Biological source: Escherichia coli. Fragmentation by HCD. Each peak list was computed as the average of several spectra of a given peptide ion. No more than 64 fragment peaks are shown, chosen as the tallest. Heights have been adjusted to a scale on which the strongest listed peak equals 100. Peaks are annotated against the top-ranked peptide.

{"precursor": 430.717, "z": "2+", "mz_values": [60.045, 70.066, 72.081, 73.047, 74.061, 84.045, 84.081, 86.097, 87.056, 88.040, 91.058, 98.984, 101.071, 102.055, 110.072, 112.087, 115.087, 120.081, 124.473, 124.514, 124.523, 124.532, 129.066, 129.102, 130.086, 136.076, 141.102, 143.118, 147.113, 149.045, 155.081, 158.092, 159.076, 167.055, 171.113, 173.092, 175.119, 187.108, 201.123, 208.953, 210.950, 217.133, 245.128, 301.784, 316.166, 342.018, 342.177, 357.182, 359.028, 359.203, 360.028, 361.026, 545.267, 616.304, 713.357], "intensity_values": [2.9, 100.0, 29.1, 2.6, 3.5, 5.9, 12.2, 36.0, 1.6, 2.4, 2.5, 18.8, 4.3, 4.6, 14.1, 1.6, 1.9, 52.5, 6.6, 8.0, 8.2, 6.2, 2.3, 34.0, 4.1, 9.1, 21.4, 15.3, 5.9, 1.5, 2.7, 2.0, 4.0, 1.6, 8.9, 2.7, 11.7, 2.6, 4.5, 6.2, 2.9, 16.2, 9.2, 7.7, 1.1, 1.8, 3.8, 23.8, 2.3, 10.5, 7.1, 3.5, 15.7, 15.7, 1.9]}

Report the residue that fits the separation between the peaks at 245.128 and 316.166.
They sit 71.038 apart, and that matches alanine (A) (residue mass 71.037).

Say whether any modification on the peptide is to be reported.
Nope.

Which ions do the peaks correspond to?
y1 (175.12), y3 (359.20), y5 (545.27), y6 (616.30), y7 (713.36), y7++ (357.18), b2 (245.13), b3 (316.17), y1-NH3 (158.09), y3-NH3 (342.18), a2 (217.13), Imm-S (60.05), Imm-P (70.07), Imm-D (88.04), Imm-R-NH3 (112.09), Imm-F (120.08)

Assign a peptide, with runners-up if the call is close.
FPADAPSR, 0.99

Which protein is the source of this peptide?
Ribosomal RNA large subunit methyltransferase M (rlmM, P0ADR6), residues 180 to 187.

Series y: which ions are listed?
y1, y3, y5, y6 and y7.

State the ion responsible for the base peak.
For m/z 70.066, the assignment is Imm-P: the immonium ion of proline.